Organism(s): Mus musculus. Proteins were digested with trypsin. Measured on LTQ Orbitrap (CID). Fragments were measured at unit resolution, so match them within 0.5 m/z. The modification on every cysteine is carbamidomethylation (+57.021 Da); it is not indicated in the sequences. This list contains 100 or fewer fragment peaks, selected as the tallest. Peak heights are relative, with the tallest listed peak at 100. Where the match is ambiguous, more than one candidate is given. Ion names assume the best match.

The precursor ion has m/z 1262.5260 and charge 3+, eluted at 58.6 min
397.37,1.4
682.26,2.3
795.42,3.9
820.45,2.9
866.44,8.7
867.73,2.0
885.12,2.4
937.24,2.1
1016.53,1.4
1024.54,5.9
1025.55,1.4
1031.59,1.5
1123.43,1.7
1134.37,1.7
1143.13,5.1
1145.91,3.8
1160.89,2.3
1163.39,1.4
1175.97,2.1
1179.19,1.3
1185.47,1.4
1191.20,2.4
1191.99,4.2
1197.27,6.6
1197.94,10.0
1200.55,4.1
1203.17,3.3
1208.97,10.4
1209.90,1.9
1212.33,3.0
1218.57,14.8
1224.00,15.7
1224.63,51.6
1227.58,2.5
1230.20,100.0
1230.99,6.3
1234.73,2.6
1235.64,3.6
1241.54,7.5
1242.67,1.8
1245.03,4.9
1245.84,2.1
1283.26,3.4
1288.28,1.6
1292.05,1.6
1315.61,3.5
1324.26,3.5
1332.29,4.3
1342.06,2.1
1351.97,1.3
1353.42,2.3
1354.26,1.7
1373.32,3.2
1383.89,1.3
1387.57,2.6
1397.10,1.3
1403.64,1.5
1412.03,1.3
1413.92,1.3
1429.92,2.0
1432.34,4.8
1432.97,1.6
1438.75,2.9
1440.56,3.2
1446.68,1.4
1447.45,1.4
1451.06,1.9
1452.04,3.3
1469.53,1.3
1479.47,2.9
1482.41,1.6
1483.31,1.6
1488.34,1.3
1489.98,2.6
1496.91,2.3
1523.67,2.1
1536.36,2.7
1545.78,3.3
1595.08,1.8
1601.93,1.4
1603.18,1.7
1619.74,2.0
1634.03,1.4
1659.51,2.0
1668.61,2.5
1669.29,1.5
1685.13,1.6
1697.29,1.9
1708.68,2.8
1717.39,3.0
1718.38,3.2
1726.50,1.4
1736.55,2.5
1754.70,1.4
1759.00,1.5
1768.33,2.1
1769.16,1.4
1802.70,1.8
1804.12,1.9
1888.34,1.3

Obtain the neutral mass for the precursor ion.
Neutral mass: 3784.556 Da; formula: (m/z − 1.00728) × 3.

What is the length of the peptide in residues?
32 residues long.

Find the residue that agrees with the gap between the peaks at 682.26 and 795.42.
Observed difference: 113.16. Matching residue: leucine or isoleucine (L/I). Residue mass: 113.08.

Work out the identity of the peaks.
m/z 1230.20: precursor-H3PO4+++
m/z 1224.63: y31+++
m/z 1218.57: b20-H3PO4++
m/z 866.44: y8
m/z 1024.54: y10
m/z 1143.13: y20++
m/z 1432.34: y24++
m/z 1200.55: y21++
m/z 795.42: y7
m/z 1235.64: y12-NH3
m/z 1283.26: b21-H3PO4++
m/z 1203.17: b19++
m/z 1545.78: y26++
m/z 1717.39: y29++
m/z 820.45: y15++
m/z 1234.73: y12-H2O
m/z 885.12: y16++
m/z 1496.91: y26-H3PO4++
m/z 682.26: y6
m/z 1619.74: y28-H3PO4++
m/z 1025.55: y10 M+1

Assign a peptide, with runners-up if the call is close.
NHTPM(+15.99)VINS(+79.97)DT(+79.97)DEEEEEEEEEVSAALTLAHLK [highly likely]; or NHT(+79.97)PM(+15.99)VINS(+79.97)DTDEEEEEEEEEVSAALTLAHLK [less likely]

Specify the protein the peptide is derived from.
Mediator of DNA damage checkpoint protein 1 (Mdc1, E9QK89), residues 377 to 408.